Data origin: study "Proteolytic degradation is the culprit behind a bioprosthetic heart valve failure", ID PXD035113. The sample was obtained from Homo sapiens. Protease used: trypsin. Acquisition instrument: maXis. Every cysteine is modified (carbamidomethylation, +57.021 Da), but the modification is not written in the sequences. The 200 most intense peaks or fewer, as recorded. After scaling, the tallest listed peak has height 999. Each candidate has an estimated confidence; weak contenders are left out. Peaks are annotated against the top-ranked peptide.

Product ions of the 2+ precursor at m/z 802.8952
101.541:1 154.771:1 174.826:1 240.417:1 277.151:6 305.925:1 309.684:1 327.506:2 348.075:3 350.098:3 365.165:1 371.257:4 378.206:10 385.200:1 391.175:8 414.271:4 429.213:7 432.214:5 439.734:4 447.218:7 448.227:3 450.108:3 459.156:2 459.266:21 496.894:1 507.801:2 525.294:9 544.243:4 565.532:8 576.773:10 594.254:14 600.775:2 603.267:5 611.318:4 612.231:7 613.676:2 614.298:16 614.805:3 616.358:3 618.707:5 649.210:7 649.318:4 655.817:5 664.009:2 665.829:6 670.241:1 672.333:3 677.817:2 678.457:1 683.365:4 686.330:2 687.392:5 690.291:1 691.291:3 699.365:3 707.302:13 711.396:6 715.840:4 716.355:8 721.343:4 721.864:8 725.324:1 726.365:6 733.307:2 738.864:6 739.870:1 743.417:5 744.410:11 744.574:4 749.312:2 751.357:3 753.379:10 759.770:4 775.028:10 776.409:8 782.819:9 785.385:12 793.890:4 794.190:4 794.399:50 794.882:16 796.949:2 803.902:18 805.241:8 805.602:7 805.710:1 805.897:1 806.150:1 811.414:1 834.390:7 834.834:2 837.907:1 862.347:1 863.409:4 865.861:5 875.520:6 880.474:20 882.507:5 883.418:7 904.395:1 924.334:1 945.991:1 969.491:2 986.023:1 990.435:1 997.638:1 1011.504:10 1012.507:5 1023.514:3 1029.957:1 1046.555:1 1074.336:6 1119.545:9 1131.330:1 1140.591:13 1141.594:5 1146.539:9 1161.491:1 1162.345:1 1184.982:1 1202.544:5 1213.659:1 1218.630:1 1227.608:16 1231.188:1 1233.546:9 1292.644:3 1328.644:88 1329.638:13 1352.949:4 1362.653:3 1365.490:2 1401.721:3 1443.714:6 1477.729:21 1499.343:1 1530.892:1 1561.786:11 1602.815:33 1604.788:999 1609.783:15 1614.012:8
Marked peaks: 277.151 b2+; 378.206 b3+; 447.218 b4-H2O+; 614.298 y12++; 614.805 y12++ isotope; 655.817 y13-H2O++; 677.817 b13-NH3++; 686.330 b13++; 707.302 b6-H2O+; 721.343 b14-NH3++; 725.324 b6+; 743.417 y8+; 793.890 precursor-H2O++; 880.474 y9+; 990.435 b9+; 1011.504 y10+; 1012.507 y10+ isotope; 1146.539 b10+; 1227.608 y12+; 1328.644 y13+; 1329.638 y13+ isotope; 1604.788 precursor+
Candidate: YLTSEMHGARPGASK (60%)
Neutral mass: 1603.776 Da